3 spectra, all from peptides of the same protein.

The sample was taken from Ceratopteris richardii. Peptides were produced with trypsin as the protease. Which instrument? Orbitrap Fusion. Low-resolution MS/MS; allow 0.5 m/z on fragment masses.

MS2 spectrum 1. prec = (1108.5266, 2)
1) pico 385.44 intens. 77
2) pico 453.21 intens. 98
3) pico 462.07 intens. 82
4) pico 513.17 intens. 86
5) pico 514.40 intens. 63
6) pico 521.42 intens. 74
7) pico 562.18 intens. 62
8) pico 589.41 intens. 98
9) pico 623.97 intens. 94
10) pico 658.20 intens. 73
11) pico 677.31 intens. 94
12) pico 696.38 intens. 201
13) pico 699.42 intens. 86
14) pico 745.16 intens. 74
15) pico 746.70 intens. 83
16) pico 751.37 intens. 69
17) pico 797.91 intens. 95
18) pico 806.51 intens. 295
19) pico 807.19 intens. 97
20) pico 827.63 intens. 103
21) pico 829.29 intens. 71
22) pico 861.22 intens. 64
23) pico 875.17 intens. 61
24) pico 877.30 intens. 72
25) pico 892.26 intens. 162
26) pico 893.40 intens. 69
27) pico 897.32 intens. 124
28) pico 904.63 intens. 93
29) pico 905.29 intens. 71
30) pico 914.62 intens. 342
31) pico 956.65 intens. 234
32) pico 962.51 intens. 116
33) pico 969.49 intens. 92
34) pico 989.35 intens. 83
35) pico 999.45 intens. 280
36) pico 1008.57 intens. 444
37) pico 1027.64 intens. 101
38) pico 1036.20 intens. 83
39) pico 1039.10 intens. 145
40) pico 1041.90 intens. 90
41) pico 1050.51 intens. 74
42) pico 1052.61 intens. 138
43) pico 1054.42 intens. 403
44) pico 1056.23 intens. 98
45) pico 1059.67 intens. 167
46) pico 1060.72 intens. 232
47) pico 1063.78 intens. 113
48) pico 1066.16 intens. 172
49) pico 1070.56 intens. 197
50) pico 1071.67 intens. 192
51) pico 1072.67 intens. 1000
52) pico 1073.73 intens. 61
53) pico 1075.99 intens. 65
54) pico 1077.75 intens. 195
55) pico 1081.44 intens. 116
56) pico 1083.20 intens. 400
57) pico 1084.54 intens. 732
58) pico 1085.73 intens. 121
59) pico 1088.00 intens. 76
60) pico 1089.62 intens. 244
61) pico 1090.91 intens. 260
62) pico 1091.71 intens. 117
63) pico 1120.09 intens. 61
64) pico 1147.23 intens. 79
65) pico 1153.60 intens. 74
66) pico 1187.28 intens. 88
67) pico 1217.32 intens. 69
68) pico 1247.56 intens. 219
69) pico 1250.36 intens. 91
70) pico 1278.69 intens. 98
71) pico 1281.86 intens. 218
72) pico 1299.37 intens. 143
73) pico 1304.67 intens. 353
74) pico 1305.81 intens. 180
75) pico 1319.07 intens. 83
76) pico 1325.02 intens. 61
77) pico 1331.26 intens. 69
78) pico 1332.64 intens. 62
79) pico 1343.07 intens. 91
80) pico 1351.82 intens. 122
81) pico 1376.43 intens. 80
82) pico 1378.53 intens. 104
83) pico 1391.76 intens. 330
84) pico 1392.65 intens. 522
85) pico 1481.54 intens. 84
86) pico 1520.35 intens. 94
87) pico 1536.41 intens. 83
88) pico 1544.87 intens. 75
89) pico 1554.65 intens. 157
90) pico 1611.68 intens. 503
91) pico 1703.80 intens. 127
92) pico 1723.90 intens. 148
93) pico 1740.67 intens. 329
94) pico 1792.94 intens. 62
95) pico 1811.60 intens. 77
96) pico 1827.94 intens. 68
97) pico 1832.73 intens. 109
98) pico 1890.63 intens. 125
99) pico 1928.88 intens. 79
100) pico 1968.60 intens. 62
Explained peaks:
ion	m/z
y3 +PLR	385.44
y4 +K	513.17
y6 +GE	699.42
y7 +Q	827.63
y8 +E	956.65
y9 +A	1027.64
y10 +G	1084.54
y11 +Y	1247.56
y12 +G	1304.67
y13 +S	1391.76
y13++	696.38
y14 +Y	1554.65
y15 +G	1611.68
y15++	806.51
y16 +E	1740.67
y17 +S	1827.94
y17++	914.62
y19++ +ST	1008.57
b10	969.49
b17	1703.80
b8-H2O	807.19
y10 isotope	1085.73
y12 isotope	1305.81
Best hit: SLSTSEGYSGYGAEQGEKPLR [very strong]

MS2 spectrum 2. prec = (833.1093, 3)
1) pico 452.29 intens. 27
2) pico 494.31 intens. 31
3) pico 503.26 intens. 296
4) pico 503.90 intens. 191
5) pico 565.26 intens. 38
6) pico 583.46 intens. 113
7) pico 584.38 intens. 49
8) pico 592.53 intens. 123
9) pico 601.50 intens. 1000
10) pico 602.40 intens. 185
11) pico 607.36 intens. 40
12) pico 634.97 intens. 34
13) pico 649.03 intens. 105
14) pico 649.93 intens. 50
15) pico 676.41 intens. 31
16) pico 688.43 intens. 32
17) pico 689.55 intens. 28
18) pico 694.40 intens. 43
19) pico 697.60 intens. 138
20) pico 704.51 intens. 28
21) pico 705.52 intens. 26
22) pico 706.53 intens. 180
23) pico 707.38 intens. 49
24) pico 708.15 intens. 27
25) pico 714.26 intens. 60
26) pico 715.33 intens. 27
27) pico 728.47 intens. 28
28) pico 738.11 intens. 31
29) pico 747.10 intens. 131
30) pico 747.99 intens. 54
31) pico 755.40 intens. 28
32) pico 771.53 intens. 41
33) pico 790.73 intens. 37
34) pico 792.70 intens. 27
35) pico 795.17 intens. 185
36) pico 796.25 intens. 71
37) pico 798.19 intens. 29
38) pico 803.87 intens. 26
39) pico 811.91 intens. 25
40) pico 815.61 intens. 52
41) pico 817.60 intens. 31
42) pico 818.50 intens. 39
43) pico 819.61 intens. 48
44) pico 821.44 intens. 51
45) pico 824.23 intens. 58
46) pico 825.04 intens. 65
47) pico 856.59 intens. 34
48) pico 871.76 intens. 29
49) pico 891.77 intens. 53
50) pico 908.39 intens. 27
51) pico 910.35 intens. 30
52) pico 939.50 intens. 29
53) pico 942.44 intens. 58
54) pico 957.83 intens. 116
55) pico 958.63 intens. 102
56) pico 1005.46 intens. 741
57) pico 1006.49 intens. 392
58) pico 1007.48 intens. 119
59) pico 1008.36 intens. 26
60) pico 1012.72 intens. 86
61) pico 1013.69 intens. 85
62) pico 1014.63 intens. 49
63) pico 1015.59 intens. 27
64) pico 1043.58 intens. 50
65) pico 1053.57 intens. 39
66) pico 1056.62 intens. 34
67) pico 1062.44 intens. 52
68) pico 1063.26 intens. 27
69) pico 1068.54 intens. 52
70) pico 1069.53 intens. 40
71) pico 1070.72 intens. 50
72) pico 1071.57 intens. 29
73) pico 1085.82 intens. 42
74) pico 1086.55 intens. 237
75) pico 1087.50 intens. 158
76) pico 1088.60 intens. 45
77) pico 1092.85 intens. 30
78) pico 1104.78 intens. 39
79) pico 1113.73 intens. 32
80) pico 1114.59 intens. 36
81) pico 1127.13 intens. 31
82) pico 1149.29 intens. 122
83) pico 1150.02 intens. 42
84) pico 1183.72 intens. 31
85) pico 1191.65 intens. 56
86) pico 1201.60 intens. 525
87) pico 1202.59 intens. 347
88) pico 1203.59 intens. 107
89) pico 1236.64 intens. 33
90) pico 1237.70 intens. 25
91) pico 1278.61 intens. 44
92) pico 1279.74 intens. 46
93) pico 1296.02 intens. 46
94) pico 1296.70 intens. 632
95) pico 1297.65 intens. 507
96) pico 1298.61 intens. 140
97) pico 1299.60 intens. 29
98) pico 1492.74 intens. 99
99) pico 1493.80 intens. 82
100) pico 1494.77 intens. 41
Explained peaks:
ion	m/z
y5	607.36
y8 +ITS	908.39
y9 +P	1005.46
y9++	503.26
y11 +PV	1201.60
y11++	601.50
y13++ +PI	706.53
y15++ +TE	821.44
y18++ +GDT	957.83
b8	755.40
b9 +T	856.59
b11 +TE	1086.55
b12++ +P	592.53
b13 +I	1296.70
b15 +PV	1492.74
b15++	747.10
b5-H2O	452.29
b10-H2O	939.50
b11-H2O	1068.54
b6 or b12-H2O++	583.46
b13++ or y12-H2O++	649.03
b14++ or y13-H2O++	697.60
y7 or b16++	795.17
y9 isotope	1006.49
b11-H2O isotope	1069.53
y11 isotope	1202.59
b13 isotope	1297.65
b15 isotope	1493.80
Best hit: VISLGIGDTTEPIPVPITSAMEEK [very strong]

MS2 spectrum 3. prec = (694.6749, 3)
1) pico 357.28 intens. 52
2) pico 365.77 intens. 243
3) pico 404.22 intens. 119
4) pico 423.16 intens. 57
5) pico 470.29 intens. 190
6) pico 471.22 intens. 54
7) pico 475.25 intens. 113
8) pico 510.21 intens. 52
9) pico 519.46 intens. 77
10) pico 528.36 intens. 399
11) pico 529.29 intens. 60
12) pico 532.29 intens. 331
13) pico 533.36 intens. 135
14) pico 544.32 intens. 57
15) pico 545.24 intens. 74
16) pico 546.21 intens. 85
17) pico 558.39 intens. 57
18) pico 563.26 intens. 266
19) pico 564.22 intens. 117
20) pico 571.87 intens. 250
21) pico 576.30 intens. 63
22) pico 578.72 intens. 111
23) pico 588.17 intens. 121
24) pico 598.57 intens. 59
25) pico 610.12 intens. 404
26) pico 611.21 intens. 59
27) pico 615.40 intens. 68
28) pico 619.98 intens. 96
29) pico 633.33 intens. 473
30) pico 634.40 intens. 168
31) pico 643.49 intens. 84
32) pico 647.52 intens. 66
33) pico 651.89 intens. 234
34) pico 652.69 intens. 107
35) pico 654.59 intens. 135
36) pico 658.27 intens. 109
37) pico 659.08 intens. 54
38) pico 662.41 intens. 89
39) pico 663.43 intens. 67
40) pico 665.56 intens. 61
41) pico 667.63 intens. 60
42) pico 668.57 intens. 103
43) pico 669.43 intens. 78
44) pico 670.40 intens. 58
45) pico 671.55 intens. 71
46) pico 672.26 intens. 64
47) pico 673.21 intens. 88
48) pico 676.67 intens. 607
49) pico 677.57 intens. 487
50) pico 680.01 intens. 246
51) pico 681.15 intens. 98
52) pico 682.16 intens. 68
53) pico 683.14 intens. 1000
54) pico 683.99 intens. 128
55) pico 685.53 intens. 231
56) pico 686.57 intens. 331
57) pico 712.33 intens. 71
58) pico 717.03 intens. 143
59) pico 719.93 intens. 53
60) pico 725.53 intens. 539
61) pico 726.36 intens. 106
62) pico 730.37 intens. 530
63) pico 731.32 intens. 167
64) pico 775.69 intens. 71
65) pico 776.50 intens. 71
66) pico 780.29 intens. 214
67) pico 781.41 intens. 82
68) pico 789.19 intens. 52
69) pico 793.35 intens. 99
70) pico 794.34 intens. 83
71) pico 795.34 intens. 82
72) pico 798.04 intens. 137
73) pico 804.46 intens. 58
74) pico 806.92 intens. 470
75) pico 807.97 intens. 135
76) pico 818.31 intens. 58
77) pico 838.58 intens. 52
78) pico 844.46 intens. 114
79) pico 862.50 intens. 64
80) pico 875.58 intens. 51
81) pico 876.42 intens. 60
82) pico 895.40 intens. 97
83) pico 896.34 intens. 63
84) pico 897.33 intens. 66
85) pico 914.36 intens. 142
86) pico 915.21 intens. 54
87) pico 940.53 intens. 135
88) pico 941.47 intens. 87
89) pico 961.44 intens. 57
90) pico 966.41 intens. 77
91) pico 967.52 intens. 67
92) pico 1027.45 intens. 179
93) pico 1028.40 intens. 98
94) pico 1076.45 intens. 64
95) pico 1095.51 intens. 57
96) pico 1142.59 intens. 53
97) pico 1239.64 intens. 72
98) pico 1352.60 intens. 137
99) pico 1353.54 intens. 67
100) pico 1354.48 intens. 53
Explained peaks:
ion	m/z
y4	404.22
y5 +A	475.25
y6 +G	532.29
y8 +PT	730.37
y8++	365.77
y9 +N	844.46
y11++ +PN	528.36
y12 +S	1142.59
y12++	571.87
y13++ +C(+57.02)	651.89
y15++ +YF	806.92
b3 +KDI	357.28
b4 +I	470.29
b6 +YF	780.29
b7 +C(+57.02)	940.53
b8 +S	1027.45
b10++ +PN	619.98
b11 +N	1352.60
b11++	676.67
b14++ +PTG	804.46
b16++ +AA	875.58
y8-H2O	712.33
y15-H2O++	798.04
y7 or b5	633.33
y14++ or b12++	725.53
b4 isotope	471.22
y6 isotope	533.36
y8 isotope	731.32
b6 isotope	781.41
b7 isotope	941.47
b8 isotope	1028.40
b11 isotope	1353.54
Best hit: KDIIYFC(+57.02)SPNNPTGAAASR [very strong]

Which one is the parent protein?
Aminotransferase class I/classII large domain-containing protein (KP509_13G050800, A0A8T2TFE8).

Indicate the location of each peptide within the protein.
VISLGIGDTTEPIPVPITSAMEEK (140-163), SLSTSEGYSGYGAEQGEKPLR (166-186), KDIIYFCSPNNPTGAAASR (281-299).

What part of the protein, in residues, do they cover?
64 of 509 residues, which is 13%.